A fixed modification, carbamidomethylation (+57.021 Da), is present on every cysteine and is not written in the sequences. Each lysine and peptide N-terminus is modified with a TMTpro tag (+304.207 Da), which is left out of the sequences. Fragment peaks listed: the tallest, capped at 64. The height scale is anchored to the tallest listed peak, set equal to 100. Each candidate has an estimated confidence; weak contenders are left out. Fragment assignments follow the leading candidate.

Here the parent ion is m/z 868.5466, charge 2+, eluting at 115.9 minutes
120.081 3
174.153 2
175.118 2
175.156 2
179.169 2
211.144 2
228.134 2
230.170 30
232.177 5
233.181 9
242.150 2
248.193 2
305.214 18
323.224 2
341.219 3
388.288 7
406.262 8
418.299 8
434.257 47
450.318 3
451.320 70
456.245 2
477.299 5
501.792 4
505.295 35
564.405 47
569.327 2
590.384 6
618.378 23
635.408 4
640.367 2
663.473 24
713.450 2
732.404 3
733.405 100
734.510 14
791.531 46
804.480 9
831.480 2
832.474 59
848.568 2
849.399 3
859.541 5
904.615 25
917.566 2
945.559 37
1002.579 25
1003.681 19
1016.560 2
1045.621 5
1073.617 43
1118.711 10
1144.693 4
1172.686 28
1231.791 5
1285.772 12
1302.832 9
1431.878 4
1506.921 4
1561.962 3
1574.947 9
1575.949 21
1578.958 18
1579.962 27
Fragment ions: 451.320: y1 +K, 564.405: y2 +L, 663.473: y3 +V, 734.510: y4 +A, 791.531: y5 +G, 904.615: y6 +L, 1003.681: y7 +V, 1118.711: y8 +D, 1231.791: y9 +L, 1302.832: y10 +A, 434.257: b1 +E, 505.295: b2 +A, 618.378: b3 +L, 733.405: b4 +D, 832.474: b5 +V, 945.559: b6 +L, 1002.579: b7 +G, 1073.617: b8 +A, 1172.686: b9 +V, 1285.772: b10 +L, 406.262: a1, 477.299: a2, 590.384: a3, 804.480: a5, 917.566: a6, 1045.621: a8, 1144.693: a9, 859.541: precursor-18^2+, 228.134: int GAV, 242.150: int LGA, 341.219: int VLGA, 305.214: whole tag
Suggested sequence: EALDVLGAVLK (99%)
Mods: only the fixed ones
Calculated mass: 1735.0741 Da
Precursor mass error: +2.6 ppm
Matched intensity: 79%
Bond coverage: 10 of 10
From protein: Small ribosomal subunit protein mS27 (MRPS27, Q92552)
Precursor neutral mass: 1735.079 Da
Stretches of unproven order: none

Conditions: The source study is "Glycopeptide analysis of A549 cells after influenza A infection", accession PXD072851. Host proteins cross-linked to influenza A haemagglutinin were knocked down by siRNA in A549 cells, and the effect on the host proteome and on haemagglutinin glycosylation after infection was measured. Full proteome and glycopeptide-enriched samples were TMT-labelled, pooled and pre-fractionated before LC-MS/MS; these runs are full-proteome fractions of one TMT set. Sample conditions: organism: Homo sapiens; influenza A virus; strain: A549; material: cells; fraction: F14. The digestion used trypsin. Fragmentation used: HCD.